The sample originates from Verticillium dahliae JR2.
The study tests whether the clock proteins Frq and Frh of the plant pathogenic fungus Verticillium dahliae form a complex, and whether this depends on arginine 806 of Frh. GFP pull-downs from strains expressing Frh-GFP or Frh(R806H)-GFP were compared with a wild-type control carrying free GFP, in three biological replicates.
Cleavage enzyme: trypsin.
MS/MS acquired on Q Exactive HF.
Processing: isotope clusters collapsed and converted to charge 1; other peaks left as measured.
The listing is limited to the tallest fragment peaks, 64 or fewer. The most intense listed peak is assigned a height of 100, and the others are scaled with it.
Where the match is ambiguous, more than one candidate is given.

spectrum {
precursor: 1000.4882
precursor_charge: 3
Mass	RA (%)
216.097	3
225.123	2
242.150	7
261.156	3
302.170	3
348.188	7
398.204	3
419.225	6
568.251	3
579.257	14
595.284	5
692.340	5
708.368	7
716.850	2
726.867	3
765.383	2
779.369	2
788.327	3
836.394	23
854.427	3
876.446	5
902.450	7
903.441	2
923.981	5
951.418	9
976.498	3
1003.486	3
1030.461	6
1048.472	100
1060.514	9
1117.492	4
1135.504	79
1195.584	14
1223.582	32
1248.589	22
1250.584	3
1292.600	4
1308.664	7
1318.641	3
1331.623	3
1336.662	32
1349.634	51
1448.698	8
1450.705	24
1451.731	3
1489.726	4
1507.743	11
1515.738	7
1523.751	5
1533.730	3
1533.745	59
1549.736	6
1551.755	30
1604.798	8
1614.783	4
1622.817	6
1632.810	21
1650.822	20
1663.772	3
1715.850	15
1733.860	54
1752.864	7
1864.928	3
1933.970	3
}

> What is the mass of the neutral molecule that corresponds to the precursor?
Neutral mass: 2998.443 Da; formula: (m/z − 1.00728) × 3.

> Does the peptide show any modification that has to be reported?
Yes. Mods: carbamidomethylation on C24.

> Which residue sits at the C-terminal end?
That is lysine (K).

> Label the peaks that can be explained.
261.156 [y3]; 348.188 [y4]; 419.225 [y5]; 579.257 [y6]; 692.340 [y7]; 779.369 [y8]; 836.394 [y9]; 951.418 [y10]; 1048.472 [y11]; 1135.504 [y12]; 568.251 [y12^2+]; 1248.589 [y13]; 1349.634 [y14]; 1448.698 [y15]; 242.150 [b2]; 595.284 [b5]; 708.368 [b6]; 765.383 [b7]; 902.450 [b8]; 1003.486 [b9]; 1060.514 [b10]; 1223.582 [b11]; 1336.662 [b12]; 1450.705 [b13]; 1551.755 [b14]; 1650.822 [b15]; 876.446 [b16^2+]; 976.498 [b18^2+]; 1030.461 [y11-H2O]; 1117.492 [y12-H2O]; 1331.623 [y14-H2O]; 225.123 [b2-NH3]; 1318.641 [b12-H2O]; 716.850 [b13-H2O^2+]; 1533.745 [b14-H2O]; 1632.810 [b15-H2O]; 1733.860 [b16-H2O]; 923.981 [b17-H2O^2+]; 1933.970 [b18-H2O]; 1195.584 [a11]; 1308.664 [a12]; 1523.751 [a14]; 216.097 [internal NT]; 302.170 [internal TVT]

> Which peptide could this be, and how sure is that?
LQTDHIGHTGYINTVTISPDGSLC(cam)ASGGK, confident

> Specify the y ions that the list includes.
y3, y4, y5, y6, y7, y8, y9, y10, y11, y12, y13, y14 and y15.